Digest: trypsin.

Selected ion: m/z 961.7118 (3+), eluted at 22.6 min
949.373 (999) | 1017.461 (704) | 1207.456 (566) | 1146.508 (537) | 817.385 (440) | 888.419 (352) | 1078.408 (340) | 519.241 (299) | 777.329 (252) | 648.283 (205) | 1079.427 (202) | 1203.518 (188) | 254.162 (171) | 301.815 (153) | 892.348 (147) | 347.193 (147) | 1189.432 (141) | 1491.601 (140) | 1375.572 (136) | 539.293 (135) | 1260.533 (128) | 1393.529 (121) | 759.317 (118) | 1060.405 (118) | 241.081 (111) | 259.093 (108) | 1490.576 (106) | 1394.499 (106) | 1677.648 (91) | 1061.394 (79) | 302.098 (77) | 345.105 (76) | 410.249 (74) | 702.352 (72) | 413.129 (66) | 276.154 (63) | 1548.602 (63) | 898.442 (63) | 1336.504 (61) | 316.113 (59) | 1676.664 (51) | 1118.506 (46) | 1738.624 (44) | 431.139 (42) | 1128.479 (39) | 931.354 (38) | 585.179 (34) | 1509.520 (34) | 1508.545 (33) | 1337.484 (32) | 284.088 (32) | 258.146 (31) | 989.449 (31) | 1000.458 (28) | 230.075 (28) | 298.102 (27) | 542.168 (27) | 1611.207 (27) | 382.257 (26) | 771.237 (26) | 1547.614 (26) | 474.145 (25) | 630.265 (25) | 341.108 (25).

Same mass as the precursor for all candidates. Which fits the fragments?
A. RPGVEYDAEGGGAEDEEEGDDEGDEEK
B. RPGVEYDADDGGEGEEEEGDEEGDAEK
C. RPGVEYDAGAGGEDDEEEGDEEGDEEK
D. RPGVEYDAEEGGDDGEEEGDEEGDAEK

RPGVEYDAEEGGDDGEEEGDEEGDAEK (D). How many b and y ions match? 8 for A, 18 for B, 9 for C and 26 for D.

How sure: firm
Peak assignments: y(2) +EK at 276.154, y(3) +A at 347.193, y(5) +GD at 519.241, y(6) +E at 648.283, y(7) +E at 777.329, y(8) +D at 892.348, y(9) +G at 949.373, y(10) +E at 1078.408, y(11) +E at 1207.456, y(12) +E at 1336.504, y(13) +G at 1393.529, y(14) +D at 1508.545, b(2) +RP at 254.162, b(4) +GV at 410.249, b(5) +E at 539.293, b(6) +Y at 702.352, b(7) +D at 817.385, b(8) +A at 888.419, b(9) +E at 1017.461, b(10) +E at 1146.508, b(11) +G at 1203.518, b(12) +G at 1260.533, b(13) +D at 1375.572, b(14) +D at 1490.576, b(15) +G at 1547.614, b(16) +E at 1676.664, y(2)-H2O at 258.146, y(6)-H2O at 630.265, y(7)-H2O at 759.317, y(9)-H2O at 931.354, y(10)-H2O at 1060.405, y(10)-NH3 at 1061.394, y(11)-H2O at 1189.432, b(10)-H2O at 1128.479, a(4) at 382.257, a(10) at 1118.506, int(GGD) at 230.075, int(EE-H2O) at 241.081, int(EE) at 259.093, int(DGE-H2O) at 284.088, int(DAE-H2O) at 298.102, int(DGE) at 302.098, int(DAE) at 316.113, int(GGDD) at 345.105, int(DGEE) at 431.139